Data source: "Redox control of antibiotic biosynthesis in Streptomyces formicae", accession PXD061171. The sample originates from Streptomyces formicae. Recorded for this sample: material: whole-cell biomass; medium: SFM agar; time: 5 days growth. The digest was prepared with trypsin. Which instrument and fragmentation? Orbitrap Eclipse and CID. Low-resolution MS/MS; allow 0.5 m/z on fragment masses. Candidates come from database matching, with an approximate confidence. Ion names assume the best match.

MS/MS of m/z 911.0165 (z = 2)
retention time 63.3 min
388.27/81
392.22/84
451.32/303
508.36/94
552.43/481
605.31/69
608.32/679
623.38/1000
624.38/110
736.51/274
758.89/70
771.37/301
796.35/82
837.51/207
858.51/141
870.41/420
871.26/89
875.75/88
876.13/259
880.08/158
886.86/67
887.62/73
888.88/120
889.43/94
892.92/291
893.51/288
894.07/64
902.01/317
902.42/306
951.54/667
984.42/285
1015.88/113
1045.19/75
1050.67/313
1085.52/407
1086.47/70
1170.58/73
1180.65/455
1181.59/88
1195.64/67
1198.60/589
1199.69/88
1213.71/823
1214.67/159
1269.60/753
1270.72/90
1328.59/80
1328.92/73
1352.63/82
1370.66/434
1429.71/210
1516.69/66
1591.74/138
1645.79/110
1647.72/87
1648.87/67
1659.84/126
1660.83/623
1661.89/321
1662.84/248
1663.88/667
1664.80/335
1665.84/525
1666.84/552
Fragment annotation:
- y1, 451.32
- y2, 552.43
- y3, 623.38
- y4, 736.51
- y5, 837.51
- y6, 951.54
- y7, 1050.67
- y8, 1213.71
- y9, 1328.59
- y10, 1429.71
- b1, 392.22
- b3, 608.32
- b4, 771.37
- b5, 870.41
- b6, 984.42
- b7, 1085.52
- b8, 1198.60
- b9, 1269.60
- b10, 1370.66
- y3-18, 605.31
- y8-18, 1195.64
- b10-18, 1352.63
- a8, 1170.58
- precursor-18^2, 902.01
- y3 M+1, 624.38
- b5 M+1, 871.26
- b7 M+1, 1086.47
- b8 M+1, 1199.69
- y8 M+1, 1214.67
- b9 M+1, 1270.72
Match: (tmtpro)-STDYVNTIATK(tmtpro)
Reliability: 99%
Mods: a TMTpro tag on the N-terminus and a TMTpro tag on K11
Monoisotopic mass: 1820.0177 Da
Mass error: +0.4 ppm
Intensity explained: 58%
Measured neutral mass: 1820.018 Da
Order taken from the database: none